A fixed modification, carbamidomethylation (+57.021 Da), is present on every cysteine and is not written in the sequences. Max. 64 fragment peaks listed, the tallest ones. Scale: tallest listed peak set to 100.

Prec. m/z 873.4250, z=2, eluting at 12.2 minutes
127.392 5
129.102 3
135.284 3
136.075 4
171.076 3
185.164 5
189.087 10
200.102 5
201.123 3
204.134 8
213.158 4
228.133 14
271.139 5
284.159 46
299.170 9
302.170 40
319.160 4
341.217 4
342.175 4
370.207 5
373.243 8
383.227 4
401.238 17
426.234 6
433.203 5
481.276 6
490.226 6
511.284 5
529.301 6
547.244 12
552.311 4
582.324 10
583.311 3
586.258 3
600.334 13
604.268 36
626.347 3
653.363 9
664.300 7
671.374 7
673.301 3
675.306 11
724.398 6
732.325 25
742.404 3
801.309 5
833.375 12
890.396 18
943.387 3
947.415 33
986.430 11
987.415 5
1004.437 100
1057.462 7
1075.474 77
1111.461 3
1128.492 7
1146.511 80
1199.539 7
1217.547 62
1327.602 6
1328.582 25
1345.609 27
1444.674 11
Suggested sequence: TSIVQAAAGGGTGAGGGNN[Deamidated]GK (98%)
Modifications: deamidation on N19
Formula: C69H116N24O29
Calculated monoisotopic mass: 1744.8340 Da
Matched intensity: 95%
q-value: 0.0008
Precursor neutral mass: 1744.835 Da
Order not fixed by the main ion series: T1-S2, G20-K21
Explained peaks: 129.102 is y1-H2O, 171.076 is b2-H2O, 185.164 is int. IV-CO, 189.087 is b2, 200.102 is int. QA, 201.123 is int. SI, 204.134 is y2, 213.158 is int. IV, 228.133 is int. VQ, 271.139 is int. QAA, 284.159 is b3-H2O, 299.170 is int. VQA, 302.170 is b3, 319.160 is y3, 341.217 is int. IVQ, 342.175 is int. QAAA, 370.207 is int. VQAA, 373.243 is a4, 383.227 is b4-H2O, 401.238 is b4, 433.203 is y4, 490.226 is y5, 511.284 is b5-H2O, 529.301 is b5, 547.244 is y6, 582.324 is b6-H2O, 583.311 is b6-NH3, 600.334 is b6, 604.268 is y7, 653.363 is b7-H2O, 664.300 is y17-H2O^2, 671.374 is b7, 673.301 is y17^2, 675.306 is y8, 724.398 is b8-H2O, 732.325 is y9, 742.404 is b8, 833.375 is y10, 890.396 is y11, 947.415 is y12, 986.430 is y13-H2O, 987.415 is y13-NH3, 1004.437 is y13, 1057.462 is y14-H2O, 1075.474 is y14, 1128.492 is y15-H2O, 1146.511 is y15, 1199.539 is y16-H2O, 1217.547 is y16, 1327.602 is y17-H2O, 1328.582 is y17-NH3, 1345.609 is y17, 1444.674 is y18

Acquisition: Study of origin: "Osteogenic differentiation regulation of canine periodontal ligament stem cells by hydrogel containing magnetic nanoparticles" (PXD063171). Organism(s): Canis lupus lupus. The sample: material: periodontal ligament stem cells. The peptides come from proteins digested with trypsin. Analysis was carried out on Q Exactive.